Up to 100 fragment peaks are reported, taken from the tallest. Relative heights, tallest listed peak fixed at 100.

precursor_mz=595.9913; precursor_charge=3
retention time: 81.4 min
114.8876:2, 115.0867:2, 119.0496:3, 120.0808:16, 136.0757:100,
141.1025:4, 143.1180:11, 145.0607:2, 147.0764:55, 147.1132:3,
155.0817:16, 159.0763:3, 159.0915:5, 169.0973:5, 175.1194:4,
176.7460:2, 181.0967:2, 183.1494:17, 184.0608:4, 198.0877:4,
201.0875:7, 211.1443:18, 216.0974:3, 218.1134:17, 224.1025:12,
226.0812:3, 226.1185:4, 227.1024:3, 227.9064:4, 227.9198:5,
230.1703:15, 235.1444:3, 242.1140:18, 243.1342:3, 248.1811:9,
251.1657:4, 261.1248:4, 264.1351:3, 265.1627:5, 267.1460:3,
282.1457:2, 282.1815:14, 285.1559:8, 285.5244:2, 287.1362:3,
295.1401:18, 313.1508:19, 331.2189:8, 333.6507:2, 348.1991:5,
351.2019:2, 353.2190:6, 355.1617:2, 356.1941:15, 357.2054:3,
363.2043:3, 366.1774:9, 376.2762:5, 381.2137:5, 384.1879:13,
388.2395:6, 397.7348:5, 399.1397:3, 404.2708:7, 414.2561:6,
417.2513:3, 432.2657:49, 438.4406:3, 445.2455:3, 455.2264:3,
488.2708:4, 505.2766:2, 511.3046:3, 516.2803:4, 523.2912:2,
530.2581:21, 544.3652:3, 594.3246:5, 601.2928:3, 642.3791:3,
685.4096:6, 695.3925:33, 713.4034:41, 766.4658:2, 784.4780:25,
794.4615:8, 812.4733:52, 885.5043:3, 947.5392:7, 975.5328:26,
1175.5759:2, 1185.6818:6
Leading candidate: (tmt)-TTPPSVYPLAPGSAAQ
Estimated confidence: 99%
Precursor mass error: +0.5 ppm | Bonds covered: 9 of 15 | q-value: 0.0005 | Measured neutral mass: 1784.952 Da | Cleavage: one end was not made by the enzyme | Order taken from the database: P3-S5, P8-L9, P11-A14
Interpreted peaks:
147.08,y1
218.11,y2
530.26,y6
601.29,y7
331.22,b1
432.27,b2
713.40,b5
812.47,b6
975.53,b7
1185.68,b9
201.09,y2-NH3
414.26,b2-H2O
511.30,b3-H2O
695.39,b5-H2O
794.46,b6-H2O
404.27,a2
685.41,a5
784.48,a6
947.54,a7
141.10,int AP-CO
145.06,int GS
155.08,int PG
159.08,int SA
169.10,int AP
183.15,int PL-CO
198.09,int GSA-H2O
211.14,int PL
216.10,int GSA
224.10,int PGS-H2O
226.12,int APG
242.11,int PGS
261.12,int YP
264.14,int PPS-H2O
282.15,int PPS
282.18,int PLA
287.14,int GSAA
313.15,int APGS
381.21,int PPSV
384.19,int PGSAA
445.25,int YPLA
523.29,int PLAPGS
136.08,immonium Y
230.17,intact tag

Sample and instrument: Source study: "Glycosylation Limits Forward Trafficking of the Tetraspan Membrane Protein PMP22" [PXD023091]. Biological source: Homo sapiens. Sample conditions: strain: HEK293; material: cell lysate; treatment: anti-myc co-immunoprecipitation (PMP22 bait); extract: anti-myc immunoprecipitate; method: TMT 6-plex, MudPIT LC-MS/MS. The enzyme used for digestion was trypsin. The fragments were produced by HCD.